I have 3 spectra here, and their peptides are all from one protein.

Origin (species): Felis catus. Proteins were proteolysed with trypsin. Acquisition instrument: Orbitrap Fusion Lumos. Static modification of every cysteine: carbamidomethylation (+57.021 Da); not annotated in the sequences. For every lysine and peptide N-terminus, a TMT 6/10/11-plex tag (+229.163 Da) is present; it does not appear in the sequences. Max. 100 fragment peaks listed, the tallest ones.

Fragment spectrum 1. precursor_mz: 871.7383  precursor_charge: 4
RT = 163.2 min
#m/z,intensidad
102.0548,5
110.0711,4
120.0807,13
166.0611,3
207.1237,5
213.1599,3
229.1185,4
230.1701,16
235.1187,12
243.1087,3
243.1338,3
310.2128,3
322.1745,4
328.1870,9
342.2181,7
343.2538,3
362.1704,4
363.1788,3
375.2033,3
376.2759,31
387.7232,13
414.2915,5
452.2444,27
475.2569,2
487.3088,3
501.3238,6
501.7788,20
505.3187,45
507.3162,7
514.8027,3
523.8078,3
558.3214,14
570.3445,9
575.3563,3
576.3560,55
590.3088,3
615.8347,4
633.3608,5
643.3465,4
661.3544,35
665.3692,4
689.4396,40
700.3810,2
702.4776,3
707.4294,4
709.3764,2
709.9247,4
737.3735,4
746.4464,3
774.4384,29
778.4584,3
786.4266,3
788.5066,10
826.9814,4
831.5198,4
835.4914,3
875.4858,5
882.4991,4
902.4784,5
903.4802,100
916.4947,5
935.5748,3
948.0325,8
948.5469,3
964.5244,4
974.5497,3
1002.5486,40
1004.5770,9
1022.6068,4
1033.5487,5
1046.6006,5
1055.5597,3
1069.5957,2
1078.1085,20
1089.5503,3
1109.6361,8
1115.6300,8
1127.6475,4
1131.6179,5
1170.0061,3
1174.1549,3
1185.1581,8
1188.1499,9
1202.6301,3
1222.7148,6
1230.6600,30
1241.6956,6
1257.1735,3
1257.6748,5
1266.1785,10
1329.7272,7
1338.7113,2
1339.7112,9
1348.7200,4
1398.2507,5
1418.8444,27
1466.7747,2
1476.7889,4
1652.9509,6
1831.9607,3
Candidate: IASCLEVLDVFLNQPHPVLSSFVLAEK - 0.99
Labelled peaks: 903.4802: b6; 576.3560: y3; 505.3187: y2; 689.4396: y4; 1002.5486: b7; 661.3544: b4; 376.2759: y1; 1230.6600: b9; 774.4384: b5; 1418.8444: y11; 1078.1085: y17++; 230.1701: whole tag; 120.0807: Imm-F; 235.1187: internal PH; 788.5066: y5; 1266.1785: b21-H2O++; 328.1870: internal VLD; 1339.7112: b22-H2O++; 1188.1499: b19++; 1004.5770: y16++; 948.0325: y15++; 1185.1581: y19++; 1115.6300: b8; 1109.6361: y8; 1329.7272: b10; 1652.9509: y13; 1222.7148: y9; 1241.6956: y20++; 501.3238: b3; 207.1237: internal PH-CO; 414.2915: b2; 875.4858: a6; 1033.5487: b16++; 102.0548: Imm-E; 1131.6179: b18++; 1398.2507: b23++; 633.3608: a4; 826.9814: y13++; 882.4991: y14-NH3++; 1022.6068: y7; 229.1185: internal EV; 1348.7200: b22++; 362.1704: internal DVF; 643.3465: b4-H2O; 709.9247: y11++; 1127.6475: y18++; 1476.7889: b11; 110.0711: Imm-H; 243.1087: internal NQ; 243.1338: internal LE; 343.2538: b1; 487.3088: y2-H2O; 310.2128: internal PVL; 213.1599: internal VL; 746.4464: a5; 935.5748: y6; 974.5497: a7; 363.1788: internal QPH; 375.2033: internal FLN; 778.4584: y12++; 1069.5957: y17-NH3++; 475.2569: internal LDVF

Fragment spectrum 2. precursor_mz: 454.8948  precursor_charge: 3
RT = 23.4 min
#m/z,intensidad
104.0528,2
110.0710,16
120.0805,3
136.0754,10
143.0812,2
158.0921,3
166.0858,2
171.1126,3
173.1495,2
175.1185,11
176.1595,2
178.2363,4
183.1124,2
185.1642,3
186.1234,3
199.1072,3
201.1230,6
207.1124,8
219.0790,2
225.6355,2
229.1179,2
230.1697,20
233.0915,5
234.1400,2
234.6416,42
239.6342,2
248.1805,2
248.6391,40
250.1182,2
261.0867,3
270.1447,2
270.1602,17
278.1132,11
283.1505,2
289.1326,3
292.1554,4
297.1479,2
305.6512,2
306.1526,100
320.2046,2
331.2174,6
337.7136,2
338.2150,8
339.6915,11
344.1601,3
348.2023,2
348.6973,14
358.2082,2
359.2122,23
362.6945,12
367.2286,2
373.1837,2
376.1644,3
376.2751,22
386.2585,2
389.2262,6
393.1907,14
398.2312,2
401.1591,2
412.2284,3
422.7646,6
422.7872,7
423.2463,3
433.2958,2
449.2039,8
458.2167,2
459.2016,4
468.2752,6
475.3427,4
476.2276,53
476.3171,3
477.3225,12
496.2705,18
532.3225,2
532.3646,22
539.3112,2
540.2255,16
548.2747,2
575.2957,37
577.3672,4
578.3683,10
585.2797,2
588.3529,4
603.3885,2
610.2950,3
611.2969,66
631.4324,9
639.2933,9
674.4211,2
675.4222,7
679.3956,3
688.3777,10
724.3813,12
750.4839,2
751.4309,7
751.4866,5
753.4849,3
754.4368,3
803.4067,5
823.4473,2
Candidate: EHDLVM[+15.9949]SMR - 0.98
Labelled peaks: 306.1526: b3++; 611.2969: b3; 476.2276: y4-CH4SO; 248.6391: b2++; 575.2957: y5-CH4SO; 359.2122: b1; 230.1697: whole tag; 496.2705: b2; 540.2255: y4; 110.0710: Imm-H; 393.1907: y3; 362.6945: b4++; 724.3813: b4; 175.1185: y1; 688.3777: y6-CH4SO; 639.2933: y5; 468.2752: a2; 331.2174: a1; 201.1230: internal DL-CO; 803.4067: y7-CH4SO; 376.1644: y3-NH3; 289.1326: y2-NH3; 158.0921: y1-NH3; 412.2284: b5++; 823.4473: b5; 104.0528: Imm-M; 229.1179: internal DL; 297.1479: b3-H2O++; 219.0790: internal SM; 239.6342: b2-H2O++

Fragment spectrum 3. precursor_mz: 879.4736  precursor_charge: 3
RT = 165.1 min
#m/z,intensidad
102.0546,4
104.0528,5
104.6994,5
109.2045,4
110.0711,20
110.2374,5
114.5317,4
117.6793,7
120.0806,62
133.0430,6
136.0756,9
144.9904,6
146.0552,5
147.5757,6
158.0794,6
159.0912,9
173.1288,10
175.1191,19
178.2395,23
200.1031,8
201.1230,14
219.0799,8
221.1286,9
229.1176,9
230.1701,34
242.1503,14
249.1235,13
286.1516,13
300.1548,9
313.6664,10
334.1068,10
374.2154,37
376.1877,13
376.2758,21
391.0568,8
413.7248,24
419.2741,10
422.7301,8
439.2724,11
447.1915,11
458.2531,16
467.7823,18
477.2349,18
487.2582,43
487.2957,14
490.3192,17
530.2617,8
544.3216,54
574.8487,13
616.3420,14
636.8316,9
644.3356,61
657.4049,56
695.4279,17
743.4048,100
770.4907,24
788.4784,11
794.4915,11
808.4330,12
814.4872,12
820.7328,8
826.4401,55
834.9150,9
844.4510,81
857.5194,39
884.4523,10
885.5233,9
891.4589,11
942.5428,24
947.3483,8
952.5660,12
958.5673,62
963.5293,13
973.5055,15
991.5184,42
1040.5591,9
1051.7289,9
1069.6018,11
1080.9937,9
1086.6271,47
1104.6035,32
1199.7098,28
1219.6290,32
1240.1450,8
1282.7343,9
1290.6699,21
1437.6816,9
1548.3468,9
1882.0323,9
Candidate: NNWVTFLDAM[+15.9949]LQTSILGLAQR - 0.99
Labelled peaks: 743.4048: b4; 844.4510: b5; 958.5673: y9; 120.0806: Imm-F; 644.3356: b3; 657.4049: y6; 826.4401: b5-H2O; 544.3216: y5; 1086.6271: y10; 991.5184: b6; 857.5194: y8; 374.2154: y3; 230.1701: whole tag; 1104.6035: b7; 1219.6290: b8; 1199.7098: y11; 770.4907: y7; 1290.6699: b9; 175.1191: y1; 477.2349: internal TFLD; 458.2531: b2; 973.5055: b6-H2O; 242.1503: internal LQ; 616.3420: a3; 201.1230: internal VT; 487.2957: y4; 963.5293: a6; 249.1235: internal TF; 286.1516: y2-NH3; 376.1877: internal FLD; 1069.6018: y10-NH3; 447.1915: internal LDAM[+15.9949]; 173.1288: internal VT-CO; 334.1068: internal DAM[+15.9949]; 159.0912: Imm-W; 221.1286: internal TF-CO; 229.1176: internal LD; 300.1548: internal LDA; 219.0799: internal AM[+15.9949]; 200.1031: internal AQ; 104.0528: Imm-M

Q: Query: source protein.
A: Fatty acid synthase (FASN, A0ABI7YDG3).